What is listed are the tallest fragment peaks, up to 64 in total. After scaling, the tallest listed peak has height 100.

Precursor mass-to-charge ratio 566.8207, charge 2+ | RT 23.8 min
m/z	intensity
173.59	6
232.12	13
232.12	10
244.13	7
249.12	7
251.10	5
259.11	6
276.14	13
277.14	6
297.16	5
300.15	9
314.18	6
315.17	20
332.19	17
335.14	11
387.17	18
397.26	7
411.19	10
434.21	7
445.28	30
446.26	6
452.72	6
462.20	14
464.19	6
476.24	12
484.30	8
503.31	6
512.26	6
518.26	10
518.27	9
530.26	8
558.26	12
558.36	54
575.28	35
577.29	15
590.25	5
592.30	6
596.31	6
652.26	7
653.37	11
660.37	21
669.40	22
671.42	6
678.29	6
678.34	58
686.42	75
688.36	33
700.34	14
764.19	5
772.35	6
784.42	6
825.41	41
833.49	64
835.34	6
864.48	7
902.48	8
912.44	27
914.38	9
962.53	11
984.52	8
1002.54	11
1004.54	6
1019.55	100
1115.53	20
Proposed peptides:
1. IGEFQLLQGK [very high]
PTMs: none; Monoisotopic mass: 1131.6288 Da; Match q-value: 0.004; Stretches of unproven order: Q8-K10
Interpreted peaks:
* 300.15 = b3
* 314.18 = y3-H2O
* 315.17 = y3-NH3
* 332.19 = y3
* 445.28 = y4
* 462.20 = GEFQ internal
* 518.26 = EFQL internal
* 558.26 = b5-NH3
* 558.36 = y5
* 575.28 = b5
* 660.37 = a6
* 669.40 = y6-NH3
* 686.42 = y6
* 688.36 = b6
* 784.42 = b7-NH3
* 833.49 = y7
* 962.53 = y8
* 1002.54 = y9-NH3
* 1019.55 = y9

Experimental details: The proteins were cleaved with trypsin. Note that the instrument was timsTOF Pro.